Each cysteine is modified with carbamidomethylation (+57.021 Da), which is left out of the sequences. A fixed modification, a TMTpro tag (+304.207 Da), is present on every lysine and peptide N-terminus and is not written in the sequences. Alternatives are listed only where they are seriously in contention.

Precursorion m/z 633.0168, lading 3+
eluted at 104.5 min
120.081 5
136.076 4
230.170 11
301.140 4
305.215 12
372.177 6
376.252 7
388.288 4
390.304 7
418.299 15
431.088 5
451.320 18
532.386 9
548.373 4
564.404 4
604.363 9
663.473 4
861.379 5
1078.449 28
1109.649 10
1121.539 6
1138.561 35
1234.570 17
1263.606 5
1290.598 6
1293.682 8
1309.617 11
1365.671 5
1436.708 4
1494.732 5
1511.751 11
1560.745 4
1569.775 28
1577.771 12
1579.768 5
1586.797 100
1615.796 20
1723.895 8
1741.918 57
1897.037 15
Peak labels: 120.08 -> imm F, 305.22 -> cleaved tag, 376.25 -> b(1), 451.32 -> y(1), 564.40 -> y(2), 604.36 -> b(3), 663.47 -> y(3), 1234.57 -> b(8), 1293.68 -> y(8), 1897.04 -> precursor
Matches: {"ALDTMNFDVIK with a sodium ion in place of a proton (+21.982 Da) (unlocalised)": 0.40}
Observed mass: 1896.029 Da

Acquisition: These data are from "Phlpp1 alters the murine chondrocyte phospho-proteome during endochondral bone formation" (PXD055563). organism=Mus musculus. Sample conditions: material: chondrocytes; extract: total protein (unenriched); fraction: 08. The enzyme used for digestion was trypsin. Which instrument? Orbitrap Fusion Lumos.